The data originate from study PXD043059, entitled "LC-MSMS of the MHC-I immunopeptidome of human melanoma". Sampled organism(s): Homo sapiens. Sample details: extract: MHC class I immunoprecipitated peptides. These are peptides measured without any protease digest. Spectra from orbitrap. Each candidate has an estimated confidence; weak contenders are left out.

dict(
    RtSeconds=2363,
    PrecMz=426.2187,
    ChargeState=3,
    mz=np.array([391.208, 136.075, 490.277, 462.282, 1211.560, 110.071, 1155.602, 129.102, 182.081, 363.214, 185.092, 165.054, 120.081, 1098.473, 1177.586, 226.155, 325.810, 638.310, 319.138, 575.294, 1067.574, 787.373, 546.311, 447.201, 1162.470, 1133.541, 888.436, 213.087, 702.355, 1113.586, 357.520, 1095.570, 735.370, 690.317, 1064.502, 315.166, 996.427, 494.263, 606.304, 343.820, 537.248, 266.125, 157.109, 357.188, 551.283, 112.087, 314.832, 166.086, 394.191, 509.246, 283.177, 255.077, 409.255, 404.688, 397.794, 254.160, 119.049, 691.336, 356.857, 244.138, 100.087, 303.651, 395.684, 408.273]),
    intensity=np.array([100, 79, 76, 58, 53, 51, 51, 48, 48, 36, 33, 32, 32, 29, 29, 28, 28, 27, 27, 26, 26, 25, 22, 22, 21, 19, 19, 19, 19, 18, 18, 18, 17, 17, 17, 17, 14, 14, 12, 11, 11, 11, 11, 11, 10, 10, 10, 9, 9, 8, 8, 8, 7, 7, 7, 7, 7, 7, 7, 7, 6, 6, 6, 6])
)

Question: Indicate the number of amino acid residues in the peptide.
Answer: Residue count: 11.

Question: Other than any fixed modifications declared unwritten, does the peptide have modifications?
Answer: Negative.

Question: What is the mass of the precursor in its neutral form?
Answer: From (m/z − 1.00728) × 3 we get 1275.634 Da.

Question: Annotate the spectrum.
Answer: b3 (391.208); imm Y (136.075); b4 (490.277); a4 (462.282); imm H (110.071); y1 (182.081); a3 (363.214); int PD-CO (185.092); imm F (120.081); y2 (319.138); y5 (575.294); a10 (1067.574); y7 (787.373); y4 (447.201); int PD (213.087); b6 (702.355); b10 (1095.570); y6 (690.317); int GAH (266.125); imm R-NH3 (112.087); y7^2 (394.191); b2 (244.138)

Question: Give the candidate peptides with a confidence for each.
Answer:
  RSFVPDKGAHY, 0.99

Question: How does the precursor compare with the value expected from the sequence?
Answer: m/z (calc) = 426.2193; error = -1.4 ppm.